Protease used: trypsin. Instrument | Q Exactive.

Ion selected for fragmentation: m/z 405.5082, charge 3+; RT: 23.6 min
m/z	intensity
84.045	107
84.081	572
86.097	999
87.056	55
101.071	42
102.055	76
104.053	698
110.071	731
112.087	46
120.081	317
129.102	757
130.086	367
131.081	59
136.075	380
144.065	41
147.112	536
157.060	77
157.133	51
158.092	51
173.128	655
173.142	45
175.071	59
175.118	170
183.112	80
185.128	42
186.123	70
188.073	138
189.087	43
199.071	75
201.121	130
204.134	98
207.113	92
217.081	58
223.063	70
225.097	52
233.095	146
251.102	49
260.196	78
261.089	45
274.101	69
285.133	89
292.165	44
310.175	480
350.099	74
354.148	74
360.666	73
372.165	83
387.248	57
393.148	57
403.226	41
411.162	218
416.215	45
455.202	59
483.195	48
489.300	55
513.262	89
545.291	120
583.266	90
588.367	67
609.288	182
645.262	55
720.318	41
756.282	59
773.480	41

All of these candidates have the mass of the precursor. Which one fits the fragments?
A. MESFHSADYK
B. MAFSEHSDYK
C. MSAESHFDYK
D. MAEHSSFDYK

Option: A; peptide: MESFHSADYK.

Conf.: high, 99%
Fragment assignments: 147.112 y1, 310.175 y2, 583.266 y5, 720.318 y6, 360.666 y6(2+), 261.089 b2, 129.102 y1-H2O, 130.086 y1-NH3, 292.165 y2-H2O, 233.095 a2, 274.101 int. SAD, 372.165 int. SFH, 411.162 int. HSAD, 84.045 Imm-E-H2O, 84.081 Imm-K-NH3, 102.055 Imm-E, 104.053 Imm-M, 110.071 Imm-H, 120.081 Imm-F, 136.075 Imm-Y